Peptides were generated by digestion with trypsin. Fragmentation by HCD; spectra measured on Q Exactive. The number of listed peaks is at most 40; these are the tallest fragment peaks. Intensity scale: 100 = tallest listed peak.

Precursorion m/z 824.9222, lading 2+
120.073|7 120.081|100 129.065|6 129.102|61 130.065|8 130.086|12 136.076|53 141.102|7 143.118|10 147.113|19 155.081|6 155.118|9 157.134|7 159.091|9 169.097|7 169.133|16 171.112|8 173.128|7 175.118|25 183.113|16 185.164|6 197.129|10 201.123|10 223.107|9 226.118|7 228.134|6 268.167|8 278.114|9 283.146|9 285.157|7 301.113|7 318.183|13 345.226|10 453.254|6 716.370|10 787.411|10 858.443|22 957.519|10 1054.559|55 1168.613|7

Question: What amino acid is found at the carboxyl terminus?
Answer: R, that is, arginine.

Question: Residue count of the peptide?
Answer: 16 residues long.

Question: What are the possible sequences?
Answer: IGFYNPVAAGNAEGLR (confidence 0.99)

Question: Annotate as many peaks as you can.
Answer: 120.081 [immonium F] | 129.065 [int. AG] | 136.076 [immonium Y] | 143.118 [a2] | 169.133 [int. PV-CO] | 171.112 [b2] | 175.118 [y1] | 197.129 [int. PV] | 268.167 [int. PVA] | 278.114 [int. YN] | 318.183 [b3] | 345.226 [y3] | 716.370 [y7] | 787.411 [y8] | 858.443 [y9] | 957.519 [y10] | 1054.559 [y11] | 1168.613 [y12]